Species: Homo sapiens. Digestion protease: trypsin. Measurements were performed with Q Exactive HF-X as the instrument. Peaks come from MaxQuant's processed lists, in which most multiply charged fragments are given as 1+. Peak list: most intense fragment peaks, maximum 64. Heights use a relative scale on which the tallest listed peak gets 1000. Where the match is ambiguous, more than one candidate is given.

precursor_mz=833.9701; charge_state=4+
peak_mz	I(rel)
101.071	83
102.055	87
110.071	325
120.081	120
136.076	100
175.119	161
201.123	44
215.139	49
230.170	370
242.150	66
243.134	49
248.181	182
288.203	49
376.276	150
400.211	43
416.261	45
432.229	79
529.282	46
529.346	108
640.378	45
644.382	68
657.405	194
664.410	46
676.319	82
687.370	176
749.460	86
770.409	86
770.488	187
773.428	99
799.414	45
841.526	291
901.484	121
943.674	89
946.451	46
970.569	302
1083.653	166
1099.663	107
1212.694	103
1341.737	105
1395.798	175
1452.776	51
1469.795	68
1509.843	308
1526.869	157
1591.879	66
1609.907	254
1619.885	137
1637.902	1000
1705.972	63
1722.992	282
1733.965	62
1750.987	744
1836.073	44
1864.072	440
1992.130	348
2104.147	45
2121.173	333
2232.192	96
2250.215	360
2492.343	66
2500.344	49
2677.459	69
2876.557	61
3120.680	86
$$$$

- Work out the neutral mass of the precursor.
  Computed: 3331.851 Da. Method: (m/z − 1.00728) × 4.

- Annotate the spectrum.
  y(1) +R at 175.119 | y(2) +L at 288.203 | y(3) +Q at 416.261 | y(4) +L at 529.346 | y(5) +Q at 657.405 | y(6) +L at 770.488 | y(7) +A at 841.526 | y(8) +E at 970.569 | y(9) +L at 1083.653 | y(10) +E at 1212.694 | y(11) +E at 1341.737 | y(12) +Q at 1469.795 | b(4) at 644.382 | b(5) +E at 773.428 | b(6) +Q at 901.484 | b(8) +HK(tmt) at 1395.798 | b(9) +N at 1509.843 | b(10) +Q at 1637.902 | b(11) +L at 1750.987 | b(12) +L at 1864.072 | b(13) +Q at 1992.130 | b(14) +E at 2121.173 | b(15) +E at 2250.215 | b(17) +LE at 2492.343 | y(5)-NH3 at 640.378 | y(12)-NH3 at 1452.776 | b(10)-H2O at 1619.885 | b(11)-NH3 at 1733.965 | b(14)-NH3 at 2104.147 | b(15)-H2O at 2232.192 | a(10) at 1609.907 | a(11) at 1722.992 | a(12) at 1836.073 | internal EL-CO at 215.139 | internal QL at 242.150 | internal EL at 243.134 | Imm-Q at 101.071 | Imm-E at 102.055 | Imm-H at 110.071 | intact tag at 230.170

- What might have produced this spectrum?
  1. (tmt)-TLAEEQHK(tmt)NQLLQEELEALQLQLR | 99%